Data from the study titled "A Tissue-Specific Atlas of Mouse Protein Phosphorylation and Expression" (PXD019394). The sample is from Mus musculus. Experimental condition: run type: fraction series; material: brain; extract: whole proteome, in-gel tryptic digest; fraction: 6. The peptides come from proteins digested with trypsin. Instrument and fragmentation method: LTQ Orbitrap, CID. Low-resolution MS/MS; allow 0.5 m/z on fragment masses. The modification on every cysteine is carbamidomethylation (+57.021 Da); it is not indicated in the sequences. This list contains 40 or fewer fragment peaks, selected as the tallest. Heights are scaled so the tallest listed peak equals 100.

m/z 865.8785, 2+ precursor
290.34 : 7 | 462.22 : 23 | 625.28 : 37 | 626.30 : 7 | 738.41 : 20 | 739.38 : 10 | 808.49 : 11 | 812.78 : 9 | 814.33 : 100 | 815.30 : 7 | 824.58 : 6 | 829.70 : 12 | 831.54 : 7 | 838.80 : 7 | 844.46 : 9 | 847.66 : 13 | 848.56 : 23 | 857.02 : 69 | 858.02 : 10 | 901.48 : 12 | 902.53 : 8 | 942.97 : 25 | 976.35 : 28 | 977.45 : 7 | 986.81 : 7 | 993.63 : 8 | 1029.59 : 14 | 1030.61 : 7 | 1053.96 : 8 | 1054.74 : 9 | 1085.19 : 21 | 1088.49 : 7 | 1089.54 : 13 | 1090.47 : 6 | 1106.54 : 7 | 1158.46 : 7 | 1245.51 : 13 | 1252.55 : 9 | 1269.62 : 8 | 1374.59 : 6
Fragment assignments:
m/z 290.34: y2
m/z 462.22: y4
m/z 625.28: y5
m/z 738.41: y6
m/z 901.48: y7
m/z 1029.59: y8
m/z 1158.46: y9
m/z 1245.51: y10
m/z 1374.59: y11
m/z 993.63: b8
m/z 1106.54: b9
m/z 1269.62: b10
m/z 976.35: b8-NH3
m/z 1088.49: b9-H2O
m/z 1089.54: b9-NH3
m/z 1252.55: b10-NH3
m/z 857.02: prec-H2O^2+
m/z 626.30: y5 isotope
m/z 739.38: y6 isotope
m/z 902.53: y7 isotope
m/z 977.45: b8-NH3 isotope
m/z 1030.61: y8 isotope
m/z 1090.47: b9-NH3 isotope
Proposed peptides:
#1 QLDESEQYLYGDDR, 99%
Formula: C73H107N19O30
Calculated monoisotopic mass: 1729.7431 Da
Error: -0.4 ppm
Cleavages seen: 9 of 13
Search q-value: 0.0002
Organism: Mus musculus
Stretches of unproven order: Q1-D3, G11-D12, D13-R14